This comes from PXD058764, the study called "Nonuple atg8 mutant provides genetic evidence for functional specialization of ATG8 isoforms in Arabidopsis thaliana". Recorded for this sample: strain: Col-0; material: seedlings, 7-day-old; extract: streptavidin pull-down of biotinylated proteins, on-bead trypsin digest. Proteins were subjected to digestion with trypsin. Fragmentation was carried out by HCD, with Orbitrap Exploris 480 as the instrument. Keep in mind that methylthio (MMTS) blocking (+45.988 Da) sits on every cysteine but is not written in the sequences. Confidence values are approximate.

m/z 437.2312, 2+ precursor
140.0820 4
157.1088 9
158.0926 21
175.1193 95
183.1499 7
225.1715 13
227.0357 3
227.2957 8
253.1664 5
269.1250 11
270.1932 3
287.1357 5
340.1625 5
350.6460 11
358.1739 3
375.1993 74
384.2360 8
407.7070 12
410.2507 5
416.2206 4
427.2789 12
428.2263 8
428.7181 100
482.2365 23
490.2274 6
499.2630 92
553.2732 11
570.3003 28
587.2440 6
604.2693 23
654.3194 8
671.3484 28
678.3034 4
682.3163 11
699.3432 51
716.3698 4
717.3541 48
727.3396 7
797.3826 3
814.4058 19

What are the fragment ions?
y1 (175.1193), y3 (375.1993), y4 (490.2274), y5 (604.2693), y6 (717.3541), b2 (270.1932), b3 (384.2360), b4 (499.2630), b5 (570.3003), b6 (699.3432), y1-H2O (157.1088), y1-NH3 (158.0926), y2-NH3 (287.1357), y3-NH3 (358.1739), y5-NH3 (587.2440), b2-NH3 (253.1664), b4-NH3 (482.2365), b5-NH3 (553.2732), b6-NH3 (682.3163), a6 (671.3484), p-H2O++ (428.2263), p-NH3++ (428.7181)

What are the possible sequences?
RLNDAER
Chance of being right: 99%
Close rivals: none in contention